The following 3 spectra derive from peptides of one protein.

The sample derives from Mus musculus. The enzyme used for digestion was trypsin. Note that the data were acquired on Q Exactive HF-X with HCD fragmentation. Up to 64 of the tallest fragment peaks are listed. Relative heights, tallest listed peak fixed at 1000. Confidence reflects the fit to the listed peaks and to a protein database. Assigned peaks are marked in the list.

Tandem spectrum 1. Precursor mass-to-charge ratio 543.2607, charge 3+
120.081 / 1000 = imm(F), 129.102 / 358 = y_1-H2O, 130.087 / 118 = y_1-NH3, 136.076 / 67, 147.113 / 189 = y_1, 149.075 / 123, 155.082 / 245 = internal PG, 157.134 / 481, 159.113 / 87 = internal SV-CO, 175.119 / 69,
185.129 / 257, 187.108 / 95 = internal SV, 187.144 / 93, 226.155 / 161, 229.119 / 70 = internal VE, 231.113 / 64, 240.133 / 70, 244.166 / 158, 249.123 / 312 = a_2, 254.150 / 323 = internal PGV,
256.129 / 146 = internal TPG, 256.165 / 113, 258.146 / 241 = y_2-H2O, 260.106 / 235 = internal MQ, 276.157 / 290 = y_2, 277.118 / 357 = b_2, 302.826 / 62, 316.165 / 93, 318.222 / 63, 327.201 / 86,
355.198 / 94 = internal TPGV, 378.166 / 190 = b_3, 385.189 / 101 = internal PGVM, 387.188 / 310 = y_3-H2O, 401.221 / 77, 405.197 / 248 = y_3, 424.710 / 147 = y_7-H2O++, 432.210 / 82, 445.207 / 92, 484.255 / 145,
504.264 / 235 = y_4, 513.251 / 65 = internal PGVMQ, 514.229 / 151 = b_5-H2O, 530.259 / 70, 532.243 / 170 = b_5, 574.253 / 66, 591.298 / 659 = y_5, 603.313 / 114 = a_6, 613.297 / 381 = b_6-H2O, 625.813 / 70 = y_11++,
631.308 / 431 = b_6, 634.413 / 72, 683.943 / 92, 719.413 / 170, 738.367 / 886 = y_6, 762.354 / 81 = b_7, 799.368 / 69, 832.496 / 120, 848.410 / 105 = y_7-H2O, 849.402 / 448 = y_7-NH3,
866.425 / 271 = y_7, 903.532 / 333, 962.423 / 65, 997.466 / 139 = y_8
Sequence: FETPGVMQFSVEEK
Confidence: almost certain, 99%
Lower-ranked matches: none

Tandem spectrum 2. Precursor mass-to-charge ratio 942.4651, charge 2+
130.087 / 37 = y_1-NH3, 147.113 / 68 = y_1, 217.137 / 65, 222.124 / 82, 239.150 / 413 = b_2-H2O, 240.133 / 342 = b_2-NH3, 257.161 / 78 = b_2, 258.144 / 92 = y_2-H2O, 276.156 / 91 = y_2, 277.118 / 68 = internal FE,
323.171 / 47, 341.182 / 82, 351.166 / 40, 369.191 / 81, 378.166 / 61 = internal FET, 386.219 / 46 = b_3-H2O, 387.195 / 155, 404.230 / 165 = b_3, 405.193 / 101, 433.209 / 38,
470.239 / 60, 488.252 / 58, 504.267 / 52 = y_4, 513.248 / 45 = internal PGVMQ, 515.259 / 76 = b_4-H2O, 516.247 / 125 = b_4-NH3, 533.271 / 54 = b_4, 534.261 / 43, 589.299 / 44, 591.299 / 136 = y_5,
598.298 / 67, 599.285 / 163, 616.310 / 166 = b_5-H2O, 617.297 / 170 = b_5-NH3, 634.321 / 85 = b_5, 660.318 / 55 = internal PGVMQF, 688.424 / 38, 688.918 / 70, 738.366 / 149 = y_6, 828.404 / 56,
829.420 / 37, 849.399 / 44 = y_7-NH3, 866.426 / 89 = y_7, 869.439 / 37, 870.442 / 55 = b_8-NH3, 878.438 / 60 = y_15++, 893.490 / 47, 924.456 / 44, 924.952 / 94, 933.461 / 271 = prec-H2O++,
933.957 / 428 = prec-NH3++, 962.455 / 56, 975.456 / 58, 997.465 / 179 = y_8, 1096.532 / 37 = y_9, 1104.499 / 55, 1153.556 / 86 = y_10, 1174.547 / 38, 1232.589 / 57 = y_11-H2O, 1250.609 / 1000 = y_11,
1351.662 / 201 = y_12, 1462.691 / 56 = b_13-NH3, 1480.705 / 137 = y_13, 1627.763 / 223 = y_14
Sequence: QKFETPGVMQFSVEEK
Confidence: almost certain, 99%
Lower-ranked matches: none

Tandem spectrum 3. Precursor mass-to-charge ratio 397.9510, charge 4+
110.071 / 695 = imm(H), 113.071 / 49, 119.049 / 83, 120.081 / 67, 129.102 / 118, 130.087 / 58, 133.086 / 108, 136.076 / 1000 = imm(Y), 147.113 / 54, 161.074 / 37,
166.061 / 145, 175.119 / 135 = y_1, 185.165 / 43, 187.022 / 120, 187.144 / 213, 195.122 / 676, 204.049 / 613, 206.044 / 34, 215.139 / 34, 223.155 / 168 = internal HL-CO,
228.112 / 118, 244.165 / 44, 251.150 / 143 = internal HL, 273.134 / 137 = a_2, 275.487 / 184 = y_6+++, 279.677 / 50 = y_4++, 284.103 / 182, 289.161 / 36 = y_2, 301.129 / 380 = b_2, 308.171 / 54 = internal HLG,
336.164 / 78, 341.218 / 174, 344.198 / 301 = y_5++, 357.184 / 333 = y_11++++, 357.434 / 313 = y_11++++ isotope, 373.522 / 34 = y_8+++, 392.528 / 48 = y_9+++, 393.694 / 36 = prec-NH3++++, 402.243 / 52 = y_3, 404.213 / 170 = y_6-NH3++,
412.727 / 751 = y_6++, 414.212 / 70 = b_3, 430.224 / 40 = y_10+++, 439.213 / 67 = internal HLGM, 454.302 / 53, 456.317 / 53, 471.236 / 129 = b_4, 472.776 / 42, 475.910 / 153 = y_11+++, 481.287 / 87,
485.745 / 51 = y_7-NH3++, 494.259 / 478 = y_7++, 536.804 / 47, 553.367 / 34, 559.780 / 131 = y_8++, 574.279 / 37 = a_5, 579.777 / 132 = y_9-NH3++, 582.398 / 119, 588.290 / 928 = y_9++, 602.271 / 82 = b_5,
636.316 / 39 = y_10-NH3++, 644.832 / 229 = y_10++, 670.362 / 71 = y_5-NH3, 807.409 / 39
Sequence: YHLGMYHERINR
Confidence: almost certain, 99%
Lower-ranked matches: none
Probable second peptide in the scan: TLKLPPK (2+), giving y_1 147.113, b_2 215.139, y_2 244.165, y_3 341.218, y_4 454.302, b_4 456.317, b_5 553.367, y_5 582.398

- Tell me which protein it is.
  2-oxoglutarate dehydrogenase-like, mitochondrial (Ogdhl, E9Q7L0).

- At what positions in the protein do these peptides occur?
  QKFETPGVMQFSVEEK (242-257), FETPGVMQFSVEEK (244-257), YHLGMYHERINR (355-366).

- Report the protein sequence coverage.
  28 of 1029 residues; coverage 3%.